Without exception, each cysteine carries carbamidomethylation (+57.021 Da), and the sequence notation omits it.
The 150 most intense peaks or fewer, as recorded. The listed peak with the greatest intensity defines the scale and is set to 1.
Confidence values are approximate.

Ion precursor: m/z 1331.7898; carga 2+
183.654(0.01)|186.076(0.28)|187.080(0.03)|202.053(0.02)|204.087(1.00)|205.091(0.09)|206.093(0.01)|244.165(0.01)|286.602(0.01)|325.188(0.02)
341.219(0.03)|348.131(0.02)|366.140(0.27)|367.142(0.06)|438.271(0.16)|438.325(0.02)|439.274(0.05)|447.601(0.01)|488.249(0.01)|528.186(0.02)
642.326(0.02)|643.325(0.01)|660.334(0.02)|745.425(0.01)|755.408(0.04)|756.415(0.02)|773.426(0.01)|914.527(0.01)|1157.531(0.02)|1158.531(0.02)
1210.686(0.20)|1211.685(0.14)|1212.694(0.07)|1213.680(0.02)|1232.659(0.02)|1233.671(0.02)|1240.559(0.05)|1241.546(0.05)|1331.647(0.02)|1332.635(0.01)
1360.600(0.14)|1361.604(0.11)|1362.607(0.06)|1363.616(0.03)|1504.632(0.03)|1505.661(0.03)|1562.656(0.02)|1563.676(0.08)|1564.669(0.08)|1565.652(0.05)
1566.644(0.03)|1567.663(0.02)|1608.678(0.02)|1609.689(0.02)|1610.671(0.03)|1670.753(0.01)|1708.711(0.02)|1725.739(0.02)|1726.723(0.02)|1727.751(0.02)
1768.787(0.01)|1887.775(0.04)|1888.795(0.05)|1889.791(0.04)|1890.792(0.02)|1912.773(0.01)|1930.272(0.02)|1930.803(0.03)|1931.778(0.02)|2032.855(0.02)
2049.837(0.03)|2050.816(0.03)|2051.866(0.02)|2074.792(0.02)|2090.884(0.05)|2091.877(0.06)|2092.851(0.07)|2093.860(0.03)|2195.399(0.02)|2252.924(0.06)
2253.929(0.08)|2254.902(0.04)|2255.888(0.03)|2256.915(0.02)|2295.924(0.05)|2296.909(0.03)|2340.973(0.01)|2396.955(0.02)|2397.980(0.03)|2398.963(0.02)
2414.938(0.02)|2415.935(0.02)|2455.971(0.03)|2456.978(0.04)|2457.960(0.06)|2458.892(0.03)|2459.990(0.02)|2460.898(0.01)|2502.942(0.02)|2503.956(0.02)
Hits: unassigned

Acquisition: Sample source (organism): Homo sapiens. These spectra were measured on Q Exactive.